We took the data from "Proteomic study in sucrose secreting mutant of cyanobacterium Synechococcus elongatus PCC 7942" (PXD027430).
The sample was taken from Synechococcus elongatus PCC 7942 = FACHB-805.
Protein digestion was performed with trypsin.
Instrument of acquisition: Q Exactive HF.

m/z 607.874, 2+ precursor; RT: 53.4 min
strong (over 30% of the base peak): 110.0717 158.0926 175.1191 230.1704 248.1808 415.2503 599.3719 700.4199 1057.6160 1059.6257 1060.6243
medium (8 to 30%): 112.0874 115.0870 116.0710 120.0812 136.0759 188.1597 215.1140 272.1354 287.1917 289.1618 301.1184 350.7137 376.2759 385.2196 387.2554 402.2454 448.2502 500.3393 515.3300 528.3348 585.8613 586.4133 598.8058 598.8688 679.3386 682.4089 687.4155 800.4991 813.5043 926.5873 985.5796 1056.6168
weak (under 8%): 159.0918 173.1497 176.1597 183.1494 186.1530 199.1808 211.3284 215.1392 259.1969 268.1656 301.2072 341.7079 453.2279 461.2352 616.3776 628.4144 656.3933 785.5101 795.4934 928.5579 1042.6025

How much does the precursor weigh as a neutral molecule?
In daltons, 1213.733, from (m/z − 1.00728) × 2.

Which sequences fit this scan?
(+229.16)-GQIATLLGGR (confidence 0.99)

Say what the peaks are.
175.12 (y1), 289.16 (y3), 402.25 (y4), 515.33 (y5), 616.38 (y6), 687.42 (y7), 800.50 (y8), 928.56 (y9), 287.19 (b1), 415.25 (b2), 528.33 (b3), 599.37 (b4), 700.42 (b5), 813.50 (b6), 926.59 (b7), 158.09 (y1-NH3), 215.11 (y2-NH3), 272.14 (y3-NH3), 385.22 (y4-NH3), 682.41 (b5-H2O), 795.49 (b6-H2O), 259.20 (a1), 387.26 (a2), 500.34 (a3), 785.51 (a6), 598.87 (precursor-H2O++), 215.14 (int(TL)), 112.09 (imm R-NH3), 230.17 (cleaved tag)

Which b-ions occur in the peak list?
b1, b2, b3, b4, b5, b6 and b7.

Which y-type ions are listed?
y1, y3, y4, y5, y6, y7, y8 and y9.